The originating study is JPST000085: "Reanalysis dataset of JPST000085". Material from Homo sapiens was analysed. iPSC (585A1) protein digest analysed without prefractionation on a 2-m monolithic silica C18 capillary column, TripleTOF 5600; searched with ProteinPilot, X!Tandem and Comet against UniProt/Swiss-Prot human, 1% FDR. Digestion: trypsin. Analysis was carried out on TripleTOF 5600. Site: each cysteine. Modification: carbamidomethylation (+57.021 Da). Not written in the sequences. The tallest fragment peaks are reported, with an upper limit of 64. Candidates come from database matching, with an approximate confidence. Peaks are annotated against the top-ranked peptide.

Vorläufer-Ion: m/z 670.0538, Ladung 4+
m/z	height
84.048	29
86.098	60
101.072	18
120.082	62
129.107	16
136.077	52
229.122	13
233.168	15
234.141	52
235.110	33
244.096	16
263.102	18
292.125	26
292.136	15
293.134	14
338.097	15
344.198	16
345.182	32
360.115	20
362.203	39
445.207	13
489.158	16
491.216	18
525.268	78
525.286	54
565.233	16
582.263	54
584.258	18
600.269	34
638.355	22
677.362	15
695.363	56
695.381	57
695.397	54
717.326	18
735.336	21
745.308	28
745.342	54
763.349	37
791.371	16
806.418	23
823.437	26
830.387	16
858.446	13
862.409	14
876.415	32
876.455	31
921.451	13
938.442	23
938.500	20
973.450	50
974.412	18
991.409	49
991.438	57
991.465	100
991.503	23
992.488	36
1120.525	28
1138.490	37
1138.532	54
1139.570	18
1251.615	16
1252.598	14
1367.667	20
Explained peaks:
525.268	y4
120.082	Imm-F
86.098	Imm-L/I
991.438	b8
695.381	y6
1138.532	b9
582.263	b5-H2O
136.077	Imm-Y
234.141	y2
973.450	b8-H2O
362.203	y3
763.349	b6
600.269	b5
235.110	int. DF-CO
876.415	b7
345.182	y3-NH3
1120.525	b9-H2O
823.437	y7
292.125	b5-NH3++
806.418	y7-NH3
938.442	y8
638.355	y5
101.072	Imm-Q
263.102	int. DF
491.216	int. DFLD
974.412	b8-NH3
344.198	y3-H2O
1251.615	b10
677.362	y6-H2O
Top candidate: EAQRDYLDFLDDEEDQGIYQSK [99%]
Modifications: none
Theoretical neutral mass: 2676.1827 Da
Mass error: +1.3 ppm
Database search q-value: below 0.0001
Protein: DNA replication licensing factor MCM3 (MCM3, P25205)
Position in protein: 14-35
Protein's organism: Homo sapiens
Precursor neutral mass: 2676.186 Da
Order not shown by the fragments: E1-D5, D11-E14, S21-K22